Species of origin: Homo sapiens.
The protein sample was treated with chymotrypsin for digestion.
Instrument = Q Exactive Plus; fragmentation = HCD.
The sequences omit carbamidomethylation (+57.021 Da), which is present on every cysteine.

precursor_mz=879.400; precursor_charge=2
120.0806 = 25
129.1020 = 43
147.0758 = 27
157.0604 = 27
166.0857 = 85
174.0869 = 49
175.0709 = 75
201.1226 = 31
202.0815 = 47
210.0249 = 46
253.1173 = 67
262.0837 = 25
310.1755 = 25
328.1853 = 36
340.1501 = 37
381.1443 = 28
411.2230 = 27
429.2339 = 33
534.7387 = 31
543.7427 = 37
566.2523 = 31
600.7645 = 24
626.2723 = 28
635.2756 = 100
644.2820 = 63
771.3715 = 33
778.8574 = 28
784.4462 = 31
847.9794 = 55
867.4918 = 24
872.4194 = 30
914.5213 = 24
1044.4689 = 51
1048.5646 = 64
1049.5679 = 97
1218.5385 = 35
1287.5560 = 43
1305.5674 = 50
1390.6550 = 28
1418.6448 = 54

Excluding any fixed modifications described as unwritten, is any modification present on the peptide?
Modifications to report: none.

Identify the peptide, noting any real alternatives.
NSPSRTQTGDSSSISSF
Confidence: almost certain
Alternatives: n/a

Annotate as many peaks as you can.
166.0857 is y1 | 253.1173 is y2 | 340.1501 is y3 | 778.8574 is y15(2+) | 202.0815 is b2 | 771.3715 is b7 | 872.4194 is b8 | 1044.4689 is b10 | 566.2523 is b11(2+) | 1218.5385 is b12 | 1305.5674 is b13 | 1418.6448 is b14 | 600.7645 is b12-18(2+) | 1287.5560 is b13-18 | 644.2820 is b13-18(2+) | 174.0869 is a2 | 1390.6550 is a14 | 147.0758 is int SS-28 | 157.0604 is int SS-18 | 175.0709 is int SS | 201.1226 is int SI | 120.0806 is imm(F)

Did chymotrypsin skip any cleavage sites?
No, none.

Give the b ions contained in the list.
b2, b7, b8, b10, b11, b12, b13 and b14.

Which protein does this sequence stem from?
GRIP1-associated protein 1 (GRIPAP1, Q4V328), residues 654 to 670.

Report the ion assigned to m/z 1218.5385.
The m/z 1218.5385 peak is b12, meaning the first 12 residues (NSPSRTQTGDSS), charge 1+.